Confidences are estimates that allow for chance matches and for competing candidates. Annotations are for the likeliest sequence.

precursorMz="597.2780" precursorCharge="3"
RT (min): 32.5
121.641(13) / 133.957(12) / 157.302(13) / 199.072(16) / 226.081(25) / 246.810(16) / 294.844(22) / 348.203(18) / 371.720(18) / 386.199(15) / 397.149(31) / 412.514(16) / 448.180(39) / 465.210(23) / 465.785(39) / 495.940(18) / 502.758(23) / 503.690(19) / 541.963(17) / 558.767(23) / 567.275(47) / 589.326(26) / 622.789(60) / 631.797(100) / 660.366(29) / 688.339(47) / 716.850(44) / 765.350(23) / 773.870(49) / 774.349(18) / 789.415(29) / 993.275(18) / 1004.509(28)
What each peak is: y5 589.326 | y6 +A 660.366 | y7 +E 789.415 | y9 +SQ 1004.509 | y9 2+ 502.758 | y10 2+ +E 567.275 | y11 2+ +E 631.797 | y12 2+ +L 688.339 | y13 2+ +G 716.850 | y14 2+ +N 773.870 | y7-H2O 2+ 386.199 | y10-NH3 2+ 558.767 | y11-H2O 2+ 622.789 | y14-NH3 2+ 765.350 | b2-H2O 226.081 | b4-H2O 397.149
Suggested sequence: ENNGLEESQEAGQEKK
Assignment confidence: almost certain
Chemical formula: C71H116N22O32
Calculated monoisotopic mass: 1788.8126 Da
Error: -0.2 ppm
Cleavages seen: 9 of 15
Neutral mass: 1788.812 Da
Residues whose order the peaks leave open: E1-N2, S8-Q9, G12-K16

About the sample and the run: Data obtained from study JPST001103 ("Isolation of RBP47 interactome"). The sample analysed here came from Arabidopsis thaliana. Recorded for this sample: material: leaf; extract: anti-GFP immunoprecipitate, on-bead tryptic digest. Proteins were subjected to digestion with trypsin. Source instrument: LTQ Orbitrap.